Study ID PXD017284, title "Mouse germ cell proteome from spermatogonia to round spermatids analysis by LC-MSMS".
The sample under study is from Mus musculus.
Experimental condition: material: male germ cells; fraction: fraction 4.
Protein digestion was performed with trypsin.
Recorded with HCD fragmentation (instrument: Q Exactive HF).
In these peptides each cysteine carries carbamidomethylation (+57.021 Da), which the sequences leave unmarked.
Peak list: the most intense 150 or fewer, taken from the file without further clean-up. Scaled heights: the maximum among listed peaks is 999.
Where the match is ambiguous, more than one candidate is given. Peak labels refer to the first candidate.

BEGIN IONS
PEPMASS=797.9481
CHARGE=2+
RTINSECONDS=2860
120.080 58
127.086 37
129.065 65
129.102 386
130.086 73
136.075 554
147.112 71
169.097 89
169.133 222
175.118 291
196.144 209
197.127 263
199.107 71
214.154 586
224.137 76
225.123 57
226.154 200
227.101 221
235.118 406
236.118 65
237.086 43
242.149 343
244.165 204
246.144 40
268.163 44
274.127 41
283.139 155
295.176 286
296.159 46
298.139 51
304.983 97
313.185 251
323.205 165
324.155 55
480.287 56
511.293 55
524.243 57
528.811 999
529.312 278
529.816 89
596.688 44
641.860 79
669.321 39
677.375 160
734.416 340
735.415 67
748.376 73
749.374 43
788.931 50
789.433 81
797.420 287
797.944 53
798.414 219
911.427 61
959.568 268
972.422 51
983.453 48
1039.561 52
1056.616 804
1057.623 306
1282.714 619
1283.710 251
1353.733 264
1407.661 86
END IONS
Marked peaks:
y1	175.118
y6	734.416
y8	959.568
y8 2+	480.287
y9	1056.616
y9 2+	528.811
y11	1282.714
y11 2+	641.860
y12	1353.733
y12 2+	677.375
b2	242.149
b3	313.185
b2-H2O	224.137
b2-NH3	225.123
b3-H2O	295.176
b3-NH3	296.159
a2	214.154
prec-NH3 2+	789.433
prec 2+	797.944
int(AP)	169.097
int(PE-CO)	199.107
int(PK)	226.154
int(PE)	227.101
int(APE)	298.139
int(PPK)	323.205
int(PEP)	324.155
immonium Y	136.075
y9 2+ isotope	529.312
y9 2+ 2nd isotope	529.816
y6 isotope	735.415
y9 isotope	1057.623
y11 isotope	1283.710
Peptide: QIAPEPPKPYSLVR - 0.90
Mods: none
Chemical formula: C74H119N19O20
Precursor mass error: -3.9 ppm
Cleavages seen: 6 of 13
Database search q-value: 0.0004